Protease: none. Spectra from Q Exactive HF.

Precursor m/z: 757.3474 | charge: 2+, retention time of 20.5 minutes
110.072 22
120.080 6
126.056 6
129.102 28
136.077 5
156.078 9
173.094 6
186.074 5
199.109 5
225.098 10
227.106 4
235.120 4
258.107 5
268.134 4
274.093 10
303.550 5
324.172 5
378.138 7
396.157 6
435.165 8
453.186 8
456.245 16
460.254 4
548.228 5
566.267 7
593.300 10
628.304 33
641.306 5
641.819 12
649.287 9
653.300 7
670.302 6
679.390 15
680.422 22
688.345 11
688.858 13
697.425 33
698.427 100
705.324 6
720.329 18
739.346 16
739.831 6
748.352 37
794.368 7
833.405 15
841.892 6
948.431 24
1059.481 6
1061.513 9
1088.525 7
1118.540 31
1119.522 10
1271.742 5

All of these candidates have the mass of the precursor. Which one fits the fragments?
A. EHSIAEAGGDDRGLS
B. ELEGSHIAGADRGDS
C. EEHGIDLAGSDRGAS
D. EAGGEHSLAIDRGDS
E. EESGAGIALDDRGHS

EEHGIDLAGSDRGAS, choice C.

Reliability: almost certain
Explained peaks:
649.287  y7
720.329  y8
833.405  y9
948.431  y10
1061.513  y11
1118.540  y12
628.304  y13++
396.157  b3
453.186  b4
566.267  b5
794.368  b7
378.138  b3-H2O
435.165  b4-H2O
548.228  b5-H2O
748.352  p-H2O++
110.072  immonium H